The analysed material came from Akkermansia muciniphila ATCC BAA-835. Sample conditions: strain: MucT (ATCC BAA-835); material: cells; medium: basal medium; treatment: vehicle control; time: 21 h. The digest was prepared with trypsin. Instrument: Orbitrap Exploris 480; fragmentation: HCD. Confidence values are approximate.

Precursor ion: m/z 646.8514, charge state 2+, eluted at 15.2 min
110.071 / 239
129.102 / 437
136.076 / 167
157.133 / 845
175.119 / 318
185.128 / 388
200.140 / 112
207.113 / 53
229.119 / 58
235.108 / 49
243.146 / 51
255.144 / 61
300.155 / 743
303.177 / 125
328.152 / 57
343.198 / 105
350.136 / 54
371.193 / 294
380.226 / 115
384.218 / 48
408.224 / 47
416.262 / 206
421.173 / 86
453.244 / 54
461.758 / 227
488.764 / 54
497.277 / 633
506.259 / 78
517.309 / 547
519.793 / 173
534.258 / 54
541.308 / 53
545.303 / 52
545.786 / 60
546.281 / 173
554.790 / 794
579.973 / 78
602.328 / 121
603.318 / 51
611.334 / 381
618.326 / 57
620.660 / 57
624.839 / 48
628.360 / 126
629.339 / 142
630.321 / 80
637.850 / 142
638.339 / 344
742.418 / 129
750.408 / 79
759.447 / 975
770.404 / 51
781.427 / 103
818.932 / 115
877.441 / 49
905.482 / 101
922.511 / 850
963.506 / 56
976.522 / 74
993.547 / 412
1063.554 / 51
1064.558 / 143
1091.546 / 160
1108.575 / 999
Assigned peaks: 136.076: imm Y; 157.133: a2; 175.119: y1; 185.128: b2; 207.113: internal-AY-CO; 229.119: internal-LD; 235.108: internal-AY; 243.146: internal-NK; 300.155: b3; 303.177: y2; 343.198: a4; 350.136: internal-DAY; 371.193: b4; 380.226: y6++; 416.262: y3; 453.244: y7-NH3++; 461.758: y7++; 488.764: y8-NH3++; 497.277: y8++; 506.259: a5; 517.309: y4; 534.258: b5; 545.786: y9-H2O++; 546.281: y9-NH3++; 554.790: y9++; 602.328: y10-H2O++; 611.334: y10++; 637.850: precursor-H2O++; 638.339: precursor-NH3++; 742.418: y6-NH3; 759.447: y6; 877.441: b8; 905.482: y7-NH3; 922.511: y7; 976.522: y8-NH3; 993.547: y8; 1091.546: y9-NH3; 1108.575: y9
Ranking:
1. ALDAYNKTLQR 0.99
Modified residues: none | Precursor mass error: -0.2 ppm | Matched intensity: 81% | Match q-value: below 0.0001 | Species: Akkermansia muciniphila | Stretches of unproven order: N6-K7